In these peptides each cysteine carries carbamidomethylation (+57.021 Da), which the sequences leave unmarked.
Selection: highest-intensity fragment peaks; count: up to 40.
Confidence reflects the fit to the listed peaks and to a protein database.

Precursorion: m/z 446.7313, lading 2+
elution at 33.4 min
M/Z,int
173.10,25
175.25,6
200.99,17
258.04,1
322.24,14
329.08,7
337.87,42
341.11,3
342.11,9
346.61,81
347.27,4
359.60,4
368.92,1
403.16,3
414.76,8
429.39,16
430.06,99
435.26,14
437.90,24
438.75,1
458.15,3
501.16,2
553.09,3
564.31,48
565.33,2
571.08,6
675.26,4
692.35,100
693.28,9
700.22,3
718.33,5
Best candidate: SLQELM[Oxidation]R (prob. 0.99)
Formula: C36H65N11O13S
Explained intensity: 72%
Cleavages seen: 6 of 6
Taxon: Nephila pilipes
Specificity: one end was not made by the enzyme
Residues the ladder does not order: none
Peak identities: 175.25 -> y1 | 322.24 -> y2 | 435.26 -> y3 | 564.31 -> y4 | 692.35 -> y5 | 346.61 -> y5^2+ | 403.16 -> y6^2+ | 200.99 -> b2 | 329.08 -> b3 | 458.15 -> b4 | 718.33 -> b6 | 675.26 -> y5-17 | 337.87 -> y5-18^2+ | 700.22 -> b6-18 | 173.10 -> a2 | 437.90 -> prec-18^2+ | 565.33 -> y4 isotope | 693.28 -> y5 isotope

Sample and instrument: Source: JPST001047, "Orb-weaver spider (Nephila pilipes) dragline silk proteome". Source species: Nephila pilipes. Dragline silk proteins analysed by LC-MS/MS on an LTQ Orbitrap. Recorded for this sample: material: dragline silk. Protease used: trypsin. The instrument in this experiment was LTQ Orbitrap. Expect fragment mass errors of up to 0.5 m/z.